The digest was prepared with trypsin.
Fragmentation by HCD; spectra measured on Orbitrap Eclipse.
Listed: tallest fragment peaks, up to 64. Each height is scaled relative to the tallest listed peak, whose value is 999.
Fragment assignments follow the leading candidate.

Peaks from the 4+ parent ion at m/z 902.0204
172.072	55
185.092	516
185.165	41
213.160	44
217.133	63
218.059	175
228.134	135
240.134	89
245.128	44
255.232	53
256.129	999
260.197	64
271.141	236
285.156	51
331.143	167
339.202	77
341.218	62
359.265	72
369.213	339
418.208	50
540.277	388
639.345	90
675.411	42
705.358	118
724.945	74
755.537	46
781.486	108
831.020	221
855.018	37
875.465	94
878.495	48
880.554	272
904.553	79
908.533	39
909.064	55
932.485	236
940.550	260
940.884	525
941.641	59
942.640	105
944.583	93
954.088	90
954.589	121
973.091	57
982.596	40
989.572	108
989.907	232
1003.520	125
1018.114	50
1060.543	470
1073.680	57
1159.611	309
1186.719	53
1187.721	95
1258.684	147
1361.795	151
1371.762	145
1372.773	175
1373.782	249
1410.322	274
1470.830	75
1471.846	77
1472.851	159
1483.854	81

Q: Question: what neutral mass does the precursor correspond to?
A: Applying (m/z − 1.00728) × 4 yields 3604.052 Da.

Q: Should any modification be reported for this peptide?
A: Yes, modified as follows: acetylation on the N-terminus and carbamidomethylation on C31.

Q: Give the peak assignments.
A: 172.072 internal-NG, 185.092 b2, 185.165 internal-LV-CO, 213.160 internal-LV, 217.133 internal-FP-CO, 228.134 a3, 245.128 internal-FP, 256.129 b3, 260.197 y2, 271.141 internal-NGV, 285.156 internal-ING, 341.218 a4, 359.265 y3, 369.213 b4, 418.208 internal-NGVF, 540.277 b6, 639.345 b7, 705.358 y6, 875.465 y8, 932.485 y9, 940.550 y27(3+), 940.884 y27(3+) M+1, 989.572 y28(3+), 989.907 y28(3+) M+1, 1003.520 y10, 1060.543 y11, 1159.611 y12, 1258.684 y13, 1361.795 y26(2+), 1371.762 y14, 1372.773 y14 M+1, 1373.782 y14 M+2, 1410.322 y27(2+), 1470.830 y15, 1483.854 y28(2+)

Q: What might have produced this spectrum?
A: [Acetyl]-AAAINGVFPPTLQELVKKSKVLVVGAGGIGC[Carbamidomethyl]EVLK
Probability: 99%
Other contenders: none
Likely also present: GC[Carbamidomethyl]IVDANMSVLALVVLK [z=2] - 218.059 b2, 331.143 b3, 755.537 y7, 941.641 y9, 1186.719 y11, 1471.846 y14